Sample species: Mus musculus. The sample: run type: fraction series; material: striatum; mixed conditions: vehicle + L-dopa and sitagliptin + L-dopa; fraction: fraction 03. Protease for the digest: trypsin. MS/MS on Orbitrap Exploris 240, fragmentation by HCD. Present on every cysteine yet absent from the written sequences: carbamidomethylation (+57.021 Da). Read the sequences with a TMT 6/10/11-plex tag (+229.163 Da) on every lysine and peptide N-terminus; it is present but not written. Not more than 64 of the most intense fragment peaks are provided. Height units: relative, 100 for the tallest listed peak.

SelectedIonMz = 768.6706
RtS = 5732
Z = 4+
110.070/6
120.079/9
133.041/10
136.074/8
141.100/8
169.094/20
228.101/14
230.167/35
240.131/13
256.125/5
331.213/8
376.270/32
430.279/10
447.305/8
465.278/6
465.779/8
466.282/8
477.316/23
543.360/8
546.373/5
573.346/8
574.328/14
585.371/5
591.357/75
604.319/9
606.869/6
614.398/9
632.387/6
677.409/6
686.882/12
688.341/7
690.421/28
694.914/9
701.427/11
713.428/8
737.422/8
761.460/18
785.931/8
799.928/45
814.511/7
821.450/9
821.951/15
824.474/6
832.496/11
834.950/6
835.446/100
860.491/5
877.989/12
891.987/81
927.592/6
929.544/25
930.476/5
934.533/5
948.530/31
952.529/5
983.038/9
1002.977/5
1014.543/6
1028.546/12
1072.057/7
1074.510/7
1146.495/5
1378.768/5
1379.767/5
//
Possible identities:
#1 TVIASILERCPEAIICSPAAVNTK	99%
Modified residues: only the fixed ones
Molecular formula: C128[13C]8H233N33[15N]2O40S2
Cleavages seen: 21 of 23
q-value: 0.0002
Organism: Mus musculus
Observed mass: 3070.653 Da
Assignments: y1 at 376.270 | y2 at 477.316 | y3 at 591.357 | y4 at 690.421 | y5 at 761.460 | y6 at 832.496 | y7 at 929.544 | y7^2 at 465.278 | y15^2 at 930.476 | b1 at 331.213 | b2 at 430.279 | b3 at 543.360 | b4 at 614.398 | b5 at 701.427 | b6 at 814.511 | b7 at 927.592 | b9^2 at 606.869 | b10^2 at 686.882 | b12^2 at 799.928 | b13^2 at 835.446 | b14^2 at 891.987 | b15^2 at 948.530 | b16^2 at 1028.546 | b17^2 at 1072.057 | y3-H2O at 573.346 | y3-NH3 at 574.328 | PA-CO internal at 141.100 | PA internal at 169.094 | PAA internal at 240.131 | SPA internal at 256.125 | immonium C(cam) at 133.041 | cleaved tag at 230.167